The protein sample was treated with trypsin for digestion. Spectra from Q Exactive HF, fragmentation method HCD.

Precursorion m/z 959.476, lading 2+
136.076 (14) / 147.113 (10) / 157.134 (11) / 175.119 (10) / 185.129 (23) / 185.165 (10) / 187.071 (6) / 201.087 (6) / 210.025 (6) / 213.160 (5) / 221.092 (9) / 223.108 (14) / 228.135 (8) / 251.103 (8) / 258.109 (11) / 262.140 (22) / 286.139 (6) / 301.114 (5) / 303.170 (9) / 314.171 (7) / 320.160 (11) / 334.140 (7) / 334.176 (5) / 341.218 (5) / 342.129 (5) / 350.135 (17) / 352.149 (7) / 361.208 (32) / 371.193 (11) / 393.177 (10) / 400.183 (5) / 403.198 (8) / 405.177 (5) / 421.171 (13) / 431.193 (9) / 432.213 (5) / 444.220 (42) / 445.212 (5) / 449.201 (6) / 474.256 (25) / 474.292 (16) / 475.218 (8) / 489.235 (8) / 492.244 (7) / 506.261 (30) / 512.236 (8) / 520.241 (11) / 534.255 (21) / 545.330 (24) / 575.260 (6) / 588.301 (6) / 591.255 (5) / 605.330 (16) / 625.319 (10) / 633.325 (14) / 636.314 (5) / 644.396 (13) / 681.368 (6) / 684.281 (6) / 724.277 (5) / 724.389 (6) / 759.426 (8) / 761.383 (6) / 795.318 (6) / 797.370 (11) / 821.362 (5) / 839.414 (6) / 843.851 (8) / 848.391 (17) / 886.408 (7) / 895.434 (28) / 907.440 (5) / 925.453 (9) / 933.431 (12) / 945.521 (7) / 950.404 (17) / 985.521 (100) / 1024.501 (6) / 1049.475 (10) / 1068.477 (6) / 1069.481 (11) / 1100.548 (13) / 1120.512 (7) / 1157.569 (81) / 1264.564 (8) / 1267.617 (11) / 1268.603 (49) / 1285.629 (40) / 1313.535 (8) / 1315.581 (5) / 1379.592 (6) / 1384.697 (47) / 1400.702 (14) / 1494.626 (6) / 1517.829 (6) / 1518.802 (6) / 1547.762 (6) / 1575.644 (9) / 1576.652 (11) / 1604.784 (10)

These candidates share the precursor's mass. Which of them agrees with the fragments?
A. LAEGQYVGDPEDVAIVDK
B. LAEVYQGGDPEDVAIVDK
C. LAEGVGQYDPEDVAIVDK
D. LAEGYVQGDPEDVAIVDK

LAEGYVQGDPEDVAIVDK (D).

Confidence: firm
Peak assignments: 147.113 (y1+) | 262.140 (y2+) | 361.208 (y3+) | 474.292 (y4+) | 545.330 (y5+) | 644.396 (y6+) | 759.426 (y7+) | 985.521 (y9+) | 1100.548 (y10+) | 1157.569 (y11+) | 1285.629 (y12+) | 1384.697 (y13+) | 1547.762 (y14+) | 1604.784 (y15+) | 185.129 (b2+) | 314.171 (b3+) | 371.193 (b4+) | 534.255 (b5+) | 633.325 (b6+) | 761.383 (b7+) | 933.431 (b9+) | 1267.617 (y12-H2O+) | 1268.603 (y12-NH3+) | 157.134 (a2+) | 506.261 (a5+) | 605.330 (a6+) | 185.165 (int(IV-CO)) | 187.071 (int(EG)) | 201.087 (int(AE)) | 213.160 (int(IV)) | 221.092 (int(GY)) | 228.135 (int(VQ)) | 258.109 (int(AEG)) | 286.139 (int(DVA)) | 301.114 (int(QGD)) | 320.160 (int(GYV)) | 342.129 (int(DPE)) | 350.135 (int(EGY)) | 400.183 (int(VQGD)) | 421.171 (int(AEGY)) | 449.201 (int(EGYV)) | 512.236 (int(PEDVA)) | 625.319 (int(PEDVAI)) | 136.076 (imm Y)